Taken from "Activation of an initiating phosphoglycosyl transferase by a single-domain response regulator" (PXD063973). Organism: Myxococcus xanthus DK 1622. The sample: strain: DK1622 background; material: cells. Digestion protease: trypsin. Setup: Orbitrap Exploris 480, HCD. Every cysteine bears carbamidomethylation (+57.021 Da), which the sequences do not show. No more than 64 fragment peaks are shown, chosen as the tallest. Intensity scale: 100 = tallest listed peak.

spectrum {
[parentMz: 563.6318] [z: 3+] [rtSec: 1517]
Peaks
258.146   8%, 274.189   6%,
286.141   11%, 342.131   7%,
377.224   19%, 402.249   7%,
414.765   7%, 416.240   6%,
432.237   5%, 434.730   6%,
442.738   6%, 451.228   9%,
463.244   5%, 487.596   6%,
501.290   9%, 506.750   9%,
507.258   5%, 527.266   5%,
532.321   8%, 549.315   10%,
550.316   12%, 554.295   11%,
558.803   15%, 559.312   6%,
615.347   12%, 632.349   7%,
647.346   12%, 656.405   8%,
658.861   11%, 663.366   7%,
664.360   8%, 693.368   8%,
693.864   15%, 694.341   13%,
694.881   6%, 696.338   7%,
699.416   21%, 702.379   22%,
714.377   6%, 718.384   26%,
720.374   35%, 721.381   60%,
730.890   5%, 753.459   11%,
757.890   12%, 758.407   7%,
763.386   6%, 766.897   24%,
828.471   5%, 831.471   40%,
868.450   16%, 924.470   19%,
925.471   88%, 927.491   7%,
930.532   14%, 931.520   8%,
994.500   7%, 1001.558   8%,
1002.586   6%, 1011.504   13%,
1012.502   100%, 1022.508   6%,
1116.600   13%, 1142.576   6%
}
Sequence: GVESSLDAVLADQTKR
ID confidence: almost certain, 99%
Modified residues: none
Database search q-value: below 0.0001
Precursor neutral mass: 1687.874 Da
Order taken from the database: G1-V2, Q13-K15
Marked peaks: 532.321 (y4); 647.346 (y5); 718.384 (y6); 831.471 (y7); 416.240 (y7++); 930.532 (y8); 501.290 (y9++); 1116.600 (y10); 558.803 (y10++); 615.347 (y11++); 658.861 (y12++); 702.379 (y13++); 766.897 (y14++); 286.141 (b3); 757.890 (b15++); 693.368 (y13-H2O++); 693.864 (y13-NH3++); 258.146 (a3)
Likely interfering peptide: ISGFGNFQVR/2 at m/z 562.80, with 274.189 (y2); 402.249 (y3); 549.315 (y4); 720.374 (y6); 924.470 (y8); 1011.504 (y9)